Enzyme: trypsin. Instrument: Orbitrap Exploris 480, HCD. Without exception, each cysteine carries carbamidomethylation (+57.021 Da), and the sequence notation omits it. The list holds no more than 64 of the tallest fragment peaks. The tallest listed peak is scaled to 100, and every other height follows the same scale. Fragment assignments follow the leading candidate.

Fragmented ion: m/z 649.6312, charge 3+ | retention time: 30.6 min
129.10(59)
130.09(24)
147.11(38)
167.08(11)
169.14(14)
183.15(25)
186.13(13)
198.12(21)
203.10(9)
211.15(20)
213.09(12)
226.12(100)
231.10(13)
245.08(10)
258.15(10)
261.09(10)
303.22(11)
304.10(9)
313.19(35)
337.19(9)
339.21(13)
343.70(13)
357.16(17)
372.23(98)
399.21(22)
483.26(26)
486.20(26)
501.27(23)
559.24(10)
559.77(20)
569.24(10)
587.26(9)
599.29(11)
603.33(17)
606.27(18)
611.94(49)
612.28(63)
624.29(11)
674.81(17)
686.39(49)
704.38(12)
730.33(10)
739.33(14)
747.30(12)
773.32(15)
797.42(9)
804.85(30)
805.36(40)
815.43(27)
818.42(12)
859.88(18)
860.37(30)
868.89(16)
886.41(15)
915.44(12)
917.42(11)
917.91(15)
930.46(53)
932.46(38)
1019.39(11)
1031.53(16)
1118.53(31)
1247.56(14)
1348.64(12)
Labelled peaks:
| m/z | ion |
|---|---|
| 129.10 | y1-H2O |
| 130.09 | y1-NH3 |
| 147.11 | y1 |
| 183.15 | a2 |
| 186.13 | internal-GK |
| 198.12 | internal-PQ-CO |
| 203.10 | internal-ET-CO |
| 211.15 | b2 |
| 213.09 | internal-ET-H2O |
| 226.12 | internal-PQ |
| 231.10 | internal-ET |
| 245.08 | internal-DE |
| 258.15 | y2-NH3 |
| 261.09 | internal-ME |
| 304.10 | internal-GMD |
| 339.21 | b3 |
| 343.70 | y6++ |
| 357.16 | internal-PQM |
| 372.23 | y3 |
| 399.21 | y7-H2O++ |
| 483.26 | y4-H2O |
| 486.20 | internal-PQME |
| 501.27 | y4 |
| 559.77 | y10++ |
| 587.26 | internal-PQMET |
| 599.29 | b5 |
| 611.94 | y16+++ |
| 612.28 | y16+++ isotope |
| 624.29 | y11++ |
| 674.81 | y12++ |
| 686.39 | y6 |
| 730.33 | y13-H2O++ |
| 739.33 | y13++ |
| 797.42 | y7-H2O |
| 804.85 | y14++ |
| 805.36 | y14++ isotope |
| 815.43 | y7 |
| 859.88 | y15-H2O++ |
| 860.37 | y15-NH3++ |
| 868.89 | y15++ |
| 886.41 | b8 |
| 917.42 | y16++ |
| 917.91 | y16++ isotope |
| 930.46 | y8 |
| 1118.53 | y10 |
| 1247.56 | y11 |
Top candidate: LPQMETEGMDEGKEPQK (0.99)
PTMs: none
Chemical formula: C80H131N21O31S2
Calculated monoisotopic mass: 1945.8761 Da
Mass error: -2.2 ppm
Share of listed intensity explained: 81%
Backbone bonds with an ion: 14 of 16
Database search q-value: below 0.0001